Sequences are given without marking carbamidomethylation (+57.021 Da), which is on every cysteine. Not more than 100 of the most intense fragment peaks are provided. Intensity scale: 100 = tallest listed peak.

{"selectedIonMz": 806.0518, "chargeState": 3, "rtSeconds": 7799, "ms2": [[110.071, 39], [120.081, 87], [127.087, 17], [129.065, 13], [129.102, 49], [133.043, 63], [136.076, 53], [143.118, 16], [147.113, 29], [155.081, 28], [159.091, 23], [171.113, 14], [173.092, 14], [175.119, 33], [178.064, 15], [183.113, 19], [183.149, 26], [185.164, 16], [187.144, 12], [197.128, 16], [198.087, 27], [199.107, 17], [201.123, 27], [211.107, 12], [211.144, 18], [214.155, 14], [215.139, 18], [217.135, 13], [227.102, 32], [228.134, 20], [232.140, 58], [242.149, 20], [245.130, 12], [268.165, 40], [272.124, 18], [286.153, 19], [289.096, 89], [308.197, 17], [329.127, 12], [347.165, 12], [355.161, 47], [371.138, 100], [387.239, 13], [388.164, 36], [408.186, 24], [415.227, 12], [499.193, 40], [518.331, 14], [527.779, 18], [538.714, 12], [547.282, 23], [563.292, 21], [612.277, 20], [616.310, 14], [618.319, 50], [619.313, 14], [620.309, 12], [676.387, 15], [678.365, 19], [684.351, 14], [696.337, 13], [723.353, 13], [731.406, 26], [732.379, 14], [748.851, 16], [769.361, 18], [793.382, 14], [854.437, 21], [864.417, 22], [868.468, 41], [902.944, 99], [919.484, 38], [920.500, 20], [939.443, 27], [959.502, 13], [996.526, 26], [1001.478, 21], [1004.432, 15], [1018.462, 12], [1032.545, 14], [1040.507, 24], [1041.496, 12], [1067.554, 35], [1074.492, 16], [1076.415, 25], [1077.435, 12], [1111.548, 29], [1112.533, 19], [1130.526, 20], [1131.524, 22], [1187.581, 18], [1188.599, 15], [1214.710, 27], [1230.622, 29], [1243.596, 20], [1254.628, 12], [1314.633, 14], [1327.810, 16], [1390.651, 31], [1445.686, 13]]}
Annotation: y1 (175.119), y2 (232.140), y3 (347.165), y5 (547.282), y6 (618.319), y7 (731.406), y8 (868.468), y9 (996.526), y10 (1067.554), y11 (1230.622), y12 (1390.651), y13++ (769.361), y16++ (902.944), b2 (211.107), b3 (371.138), b4 (499.193), b5 (612.277), b20-H2O++ (1112.533), a2 (183.113), internal LPG (268.165), internal VCQ (388.164), H immonium (110.071), F immonium (120.081), C(cam) immonium (133.043), Y immonium (136.076)
Sequence: [Gln->pyro-Glu]-QVCQLPGLFCYAQHIASIDGR
Estimated confidence: firm
Modified residues: cyclisation to pyroglutamate on the N-terminus
Molecular formula: C106H162N30O31S2
Calculated mass: 2415.1464 Da
Mass error: -5.3 ppm
Source protein: Mitochondrial carrier homolog 2 (Mtch2, Q791V5)
Protein positions: 47-67
Taxon: Mus musculus
Neutral mass: 2415.134 Da
Residues the ladder does not order: Q1-V2, P6-L8, S17-I18

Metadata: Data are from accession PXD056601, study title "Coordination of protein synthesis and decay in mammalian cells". The sample was taken from Mus musculus. Enzymatic digestion was performed using trypsin. MS instrument: Orbitrap Exploris 480 | fragmentation: HCD.